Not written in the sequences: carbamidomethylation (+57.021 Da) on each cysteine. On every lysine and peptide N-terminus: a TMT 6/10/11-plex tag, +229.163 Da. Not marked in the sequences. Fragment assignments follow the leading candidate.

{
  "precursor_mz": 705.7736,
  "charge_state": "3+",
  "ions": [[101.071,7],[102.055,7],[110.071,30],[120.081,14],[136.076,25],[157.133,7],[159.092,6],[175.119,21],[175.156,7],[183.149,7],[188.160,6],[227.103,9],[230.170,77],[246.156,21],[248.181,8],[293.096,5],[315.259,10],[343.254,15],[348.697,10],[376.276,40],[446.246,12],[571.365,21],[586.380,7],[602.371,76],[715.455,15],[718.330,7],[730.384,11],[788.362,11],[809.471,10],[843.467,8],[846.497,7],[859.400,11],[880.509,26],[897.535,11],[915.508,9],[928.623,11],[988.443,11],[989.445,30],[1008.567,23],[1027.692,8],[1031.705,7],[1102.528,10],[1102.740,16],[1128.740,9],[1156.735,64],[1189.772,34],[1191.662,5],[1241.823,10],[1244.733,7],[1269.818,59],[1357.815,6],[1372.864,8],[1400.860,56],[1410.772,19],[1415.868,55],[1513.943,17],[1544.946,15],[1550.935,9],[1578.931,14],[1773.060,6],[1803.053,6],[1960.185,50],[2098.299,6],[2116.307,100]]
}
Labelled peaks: [(376.276, "y(1) +K"), (602.371, "y(3) +PE"), (715.455, "y(4) +L"), (846.497, "y(5) +M"), (1544.946, "y(9)"), (1773.060, "y(11) +LD"), (343.254, "b(1) +L"), (571.365, "b(3) +LD"), (928.623, "b(4) +K"), (1027.692, "b(5) +V"), (1156.735, "b(6) +E"), (1269.818, "b(7) +L"), (1400.860, "b(8) +M"), (1513.943, "b(9) +L"), (315.259, "a(1)"), (1128.740, "a(6)"), (1241.823, "a(7)"), (1372.864, "a(8)"), (586.380, "int(LDK)"), (102.055, "immonium E"), (230.170, "tag ion")]
Leading candidate: LLDKVELMLPEK, very strong, 99%
Mods: only the fixed ones
Chemical formula: C89[13C]12H174N17[15N]3O25S
Calculated mass: 2114.2993 Da
Mass error: -0.2 ppm
Bonds covered: 9 of 11
Protein's organism: Homo sapiens
Residues whose order the peaks leave open: L2-D3, P10-E11

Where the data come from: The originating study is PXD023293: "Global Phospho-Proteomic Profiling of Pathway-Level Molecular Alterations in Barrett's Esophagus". The sample was sourced from Homo sapiens. The sample: material: esophageal biopsy; multiplexed: Barrett's esophagus, paired adjacent normal and non-Barrett's control biopsies. Digested with trypsin. The instrument used was Q Exactive HF-X. Fragment m/z values are singly charged equivalents where a charge could be assigned, and as recorded otherwise.